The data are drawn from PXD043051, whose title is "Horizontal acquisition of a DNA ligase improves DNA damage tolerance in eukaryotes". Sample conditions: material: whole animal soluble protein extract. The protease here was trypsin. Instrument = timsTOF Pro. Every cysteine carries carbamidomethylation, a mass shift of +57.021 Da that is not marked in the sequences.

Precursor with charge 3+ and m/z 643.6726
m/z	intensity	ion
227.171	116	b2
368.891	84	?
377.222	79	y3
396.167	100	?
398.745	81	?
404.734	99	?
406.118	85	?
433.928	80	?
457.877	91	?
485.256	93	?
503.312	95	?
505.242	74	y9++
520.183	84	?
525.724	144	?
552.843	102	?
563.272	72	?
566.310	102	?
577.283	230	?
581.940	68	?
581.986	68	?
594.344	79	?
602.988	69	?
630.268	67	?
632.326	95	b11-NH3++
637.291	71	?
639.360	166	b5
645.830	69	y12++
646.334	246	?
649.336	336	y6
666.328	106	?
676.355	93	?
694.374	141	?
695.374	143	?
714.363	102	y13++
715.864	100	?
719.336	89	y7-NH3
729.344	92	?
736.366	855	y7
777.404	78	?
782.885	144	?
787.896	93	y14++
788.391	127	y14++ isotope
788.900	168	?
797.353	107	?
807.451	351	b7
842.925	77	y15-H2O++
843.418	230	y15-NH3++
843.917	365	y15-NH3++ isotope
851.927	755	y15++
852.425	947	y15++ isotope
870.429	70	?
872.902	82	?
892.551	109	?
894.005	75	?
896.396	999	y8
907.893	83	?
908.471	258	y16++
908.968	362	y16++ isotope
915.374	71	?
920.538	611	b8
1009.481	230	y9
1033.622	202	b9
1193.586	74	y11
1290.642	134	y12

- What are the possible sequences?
  LLQFHPALLCSSNAMVK
Chance of being right: 99%